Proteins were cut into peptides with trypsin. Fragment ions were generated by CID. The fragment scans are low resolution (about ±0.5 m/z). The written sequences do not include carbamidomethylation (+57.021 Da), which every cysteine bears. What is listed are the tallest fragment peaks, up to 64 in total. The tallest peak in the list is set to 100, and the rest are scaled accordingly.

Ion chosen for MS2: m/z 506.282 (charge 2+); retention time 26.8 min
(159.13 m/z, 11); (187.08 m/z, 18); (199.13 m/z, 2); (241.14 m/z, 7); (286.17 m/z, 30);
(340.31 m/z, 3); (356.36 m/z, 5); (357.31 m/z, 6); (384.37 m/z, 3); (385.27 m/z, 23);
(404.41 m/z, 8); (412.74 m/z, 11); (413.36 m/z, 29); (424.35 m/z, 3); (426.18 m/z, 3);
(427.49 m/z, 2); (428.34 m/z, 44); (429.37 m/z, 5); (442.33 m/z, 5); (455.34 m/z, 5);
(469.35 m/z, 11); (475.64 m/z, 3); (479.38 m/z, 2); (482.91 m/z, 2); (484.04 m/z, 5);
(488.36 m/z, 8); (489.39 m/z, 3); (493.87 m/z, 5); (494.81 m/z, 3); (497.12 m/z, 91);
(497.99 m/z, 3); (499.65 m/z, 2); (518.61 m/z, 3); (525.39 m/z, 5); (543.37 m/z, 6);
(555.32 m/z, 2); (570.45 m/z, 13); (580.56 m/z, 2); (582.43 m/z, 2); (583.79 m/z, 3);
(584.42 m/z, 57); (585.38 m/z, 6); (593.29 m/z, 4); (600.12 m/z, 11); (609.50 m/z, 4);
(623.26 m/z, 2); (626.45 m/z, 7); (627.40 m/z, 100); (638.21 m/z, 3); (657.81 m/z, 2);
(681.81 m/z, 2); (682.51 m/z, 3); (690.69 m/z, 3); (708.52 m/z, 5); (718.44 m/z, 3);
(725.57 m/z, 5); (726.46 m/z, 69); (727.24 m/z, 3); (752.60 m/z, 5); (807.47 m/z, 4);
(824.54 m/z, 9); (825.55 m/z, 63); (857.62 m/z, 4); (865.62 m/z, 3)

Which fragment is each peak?
y4 at 469.35, y5 +T at 570.45, y6 +G at 627.40, y7 +V at 726.46, y8 +V at 825.55, y8 2+ at 413.36, b2 +SV at 187.08, b3 +V at 286.17, b4 +V at 385.27, b5 +G at 442.33, b6 +T at 543.37, b9 +GEQ at 857.62, y7-H2O at 708.52, y8-H2O at 807.47, y8-H2O 2+ at 404.41, b5-H2O at 424.35, b6-H2O at 525.39, b7-H2O at 582.43, a2 at 159.13, a4 at 357.31, prec-H2O 2+ at 497.12

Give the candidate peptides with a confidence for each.
* SVVVGTGEQK[Label:13C(6)15N(2)] [0.99]

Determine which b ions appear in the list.
b2, b3, b4, b5, b6 and b9.

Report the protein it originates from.
FeS assembly protein SufD (sufD, A0A0H3KFA1), residues 287 to 296.

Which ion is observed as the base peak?
Assignment for m/z 627.40: y6, i.e. the last 6 residues (GTGEQK), charge 1+.

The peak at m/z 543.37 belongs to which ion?
The m/z 543.37 peak is b6, meaning the first 6 residues (SVVVGT), charge 1+.